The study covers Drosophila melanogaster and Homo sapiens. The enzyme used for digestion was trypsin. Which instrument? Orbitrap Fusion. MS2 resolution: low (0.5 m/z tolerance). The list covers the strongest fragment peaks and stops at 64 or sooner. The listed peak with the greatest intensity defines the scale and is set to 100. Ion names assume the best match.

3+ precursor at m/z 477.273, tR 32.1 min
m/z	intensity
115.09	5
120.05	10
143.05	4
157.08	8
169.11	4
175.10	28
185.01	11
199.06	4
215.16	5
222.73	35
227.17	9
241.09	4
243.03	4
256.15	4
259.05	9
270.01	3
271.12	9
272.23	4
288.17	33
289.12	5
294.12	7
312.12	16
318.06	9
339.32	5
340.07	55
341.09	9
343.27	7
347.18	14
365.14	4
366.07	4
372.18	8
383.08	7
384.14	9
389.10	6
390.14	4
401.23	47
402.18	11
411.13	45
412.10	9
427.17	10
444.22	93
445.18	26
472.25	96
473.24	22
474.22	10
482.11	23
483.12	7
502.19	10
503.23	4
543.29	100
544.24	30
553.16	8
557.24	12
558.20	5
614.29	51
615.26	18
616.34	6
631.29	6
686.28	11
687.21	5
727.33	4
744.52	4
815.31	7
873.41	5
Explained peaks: 175.10 y1 +R; 347.18 y3 +AT; 444.22 y4 +P; 222.73 y4^2+; 557.24 y5 +L; 686.28 y6 +E; 815.31 y7 +E; 185.01 b2 +LA; 502.19 b5 +LGF; 873.41 b8 +LEE; 259.05 y2-NH3; 427.17 y4-NH3; 614.29 y11-H2O^2+; 157.08 a2; 120.05 imm(F); 445.18 y4 iso1; 503.23 b5 iso1; 558.20 y5 iso1; 687.21 y6 iso1
Interpretation: LALGFLEELPATR [very strong]
Explained intensity: 34%
Backbone bonds with an ion: 8 of 12
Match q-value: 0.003
From protein: Integrator complex subunit 5 (omd, Q9VFS6)
Location: 35-47
Species: Drosophila melanogaster
Stretches of unproven order: L1-A2, L3-F5, A11-T12